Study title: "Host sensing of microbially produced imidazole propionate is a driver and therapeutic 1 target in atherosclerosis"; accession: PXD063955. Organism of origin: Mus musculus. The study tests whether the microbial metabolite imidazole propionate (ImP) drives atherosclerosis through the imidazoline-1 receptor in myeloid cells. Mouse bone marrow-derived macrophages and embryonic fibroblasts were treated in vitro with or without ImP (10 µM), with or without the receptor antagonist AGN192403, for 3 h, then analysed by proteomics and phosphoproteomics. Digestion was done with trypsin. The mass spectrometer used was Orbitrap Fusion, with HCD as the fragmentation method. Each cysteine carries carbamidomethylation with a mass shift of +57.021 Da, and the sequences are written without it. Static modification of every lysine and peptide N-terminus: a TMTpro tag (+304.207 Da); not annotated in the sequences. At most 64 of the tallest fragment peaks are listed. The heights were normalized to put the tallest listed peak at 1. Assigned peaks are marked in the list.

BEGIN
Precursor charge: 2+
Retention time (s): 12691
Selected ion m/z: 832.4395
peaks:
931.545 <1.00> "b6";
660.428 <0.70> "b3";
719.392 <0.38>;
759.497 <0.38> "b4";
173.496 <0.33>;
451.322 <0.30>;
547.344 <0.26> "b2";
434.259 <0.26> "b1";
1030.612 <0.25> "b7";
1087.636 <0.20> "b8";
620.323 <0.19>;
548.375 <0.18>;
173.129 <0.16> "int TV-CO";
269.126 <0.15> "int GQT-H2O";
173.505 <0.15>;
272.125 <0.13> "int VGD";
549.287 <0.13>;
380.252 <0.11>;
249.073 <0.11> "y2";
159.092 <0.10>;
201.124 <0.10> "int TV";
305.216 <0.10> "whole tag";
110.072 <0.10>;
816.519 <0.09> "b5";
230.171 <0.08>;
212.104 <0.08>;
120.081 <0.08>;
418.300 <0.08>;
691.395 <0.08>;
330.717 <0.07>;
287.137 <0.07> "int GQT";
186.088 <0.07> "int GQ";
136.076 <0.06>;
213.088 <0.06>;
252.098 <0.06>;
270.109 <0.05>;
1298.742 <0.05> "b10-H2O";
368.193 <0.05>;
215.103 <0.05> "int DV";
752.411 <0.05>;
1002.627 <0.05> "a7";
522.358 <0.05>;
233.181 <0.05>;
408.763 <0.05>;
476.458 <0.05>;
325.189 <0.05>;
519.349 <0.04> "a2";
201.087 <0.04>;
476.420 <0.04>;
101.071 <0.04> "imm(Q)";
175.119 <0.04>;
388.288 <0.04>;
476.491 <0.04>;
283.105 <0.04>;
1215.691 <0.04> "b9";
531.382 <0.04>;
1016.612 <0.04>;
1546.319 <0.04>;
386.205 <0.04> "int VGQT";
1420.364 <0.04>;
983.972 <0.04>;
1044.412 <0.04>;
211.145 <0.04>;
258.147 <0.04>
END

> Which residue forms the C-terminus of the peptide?
Aspartate, D.

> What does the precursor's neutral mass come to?
Take the m/z, subtract 1.00728, multiply what remains by 2, and you get 1662.864 Da.

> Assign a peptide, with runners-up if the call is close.
1) EILVGDVGQTVDD | 0.99

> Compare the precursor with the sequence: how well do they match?
With a calculated m/z of 832.4391, the error comes to +0.5 ppm.

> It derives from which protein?
Cofilin-1 (Cfl1, P18760), residues 54 to 66.